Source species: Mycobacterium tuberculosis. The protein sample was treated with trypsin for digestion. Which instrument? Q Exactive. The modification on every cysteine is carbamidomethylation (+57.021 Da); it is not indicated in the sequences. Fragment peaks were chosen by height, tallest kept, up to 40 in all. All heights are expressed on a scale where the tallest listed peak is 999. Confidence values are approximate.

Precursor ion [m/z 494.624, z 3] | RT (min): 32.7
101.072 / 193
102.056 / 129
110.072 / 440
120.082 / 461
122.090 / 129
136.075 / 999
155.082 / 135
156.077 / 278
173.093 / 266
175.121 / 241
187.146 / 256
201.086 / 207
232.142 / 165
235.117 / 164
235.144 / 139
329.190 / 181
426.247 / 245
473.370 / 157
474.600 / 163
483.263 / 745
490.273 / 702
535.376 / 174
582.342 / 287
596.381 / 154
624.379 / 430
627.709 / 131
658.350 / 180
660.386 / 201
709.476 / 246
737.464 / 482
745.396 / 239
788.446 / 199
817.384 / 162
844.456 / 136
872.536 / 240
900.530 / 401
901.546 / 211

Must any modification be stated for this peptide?
No, there is none to report.

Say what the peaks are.
175.12 y1 | 329.19 y3 | 426.25 y4 | 483.26 y5 | 582.34 y6 | 745.40 y7 | 624.38 b6 | 737.46 b7 | 900.53 b8 | 872.54 a8 | 155.08 internal GP | 136.08 Y immonium

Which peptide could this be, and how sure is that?
LVRPSAIYVGPGPR
Certainty: 99%

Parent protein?
Putative citrate synthase 2 (citA, P9WPD3), residues 345 to 358.

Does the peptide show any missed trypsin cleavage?
No.